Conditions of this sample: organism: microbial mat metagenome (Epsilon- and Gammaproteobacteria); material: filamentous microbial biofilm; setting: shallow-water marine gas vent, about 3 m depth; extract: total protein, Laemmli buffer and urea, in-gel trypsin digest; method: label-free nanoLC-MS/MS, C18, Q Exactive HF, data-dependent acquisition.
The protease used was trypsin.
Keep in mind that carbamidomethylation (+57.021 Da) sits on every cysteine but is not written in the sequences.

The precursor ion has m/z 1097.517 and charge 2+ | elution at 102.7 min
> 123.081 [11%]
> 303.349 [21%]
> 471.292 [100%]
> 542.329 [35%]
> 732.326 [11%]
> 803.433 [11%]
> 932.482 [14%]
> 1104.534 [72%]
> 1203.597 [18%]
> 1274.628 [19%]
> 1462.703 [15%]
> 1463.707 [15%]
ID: IIDGM(ox)GESTAVGDEGGFAPNLK [90%]
Chemical formula: C93H148N24O35S
Calculated mass: 2193.0260 Da
Share of listed intensity explained: 91%
Cleavages seen: 8 of 21
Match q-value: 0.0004
Observed mass: 2193.019 Da
Fragment ions: 471.292 = y4, 542.329 = y5, 732.326 = b7, 803.433 = y8, 932.482 = y9, 1104.534 = y11, 1203.597 = y12, 1274.628 = y13, 1462.703 = y15, 1463.707 = y15 isotope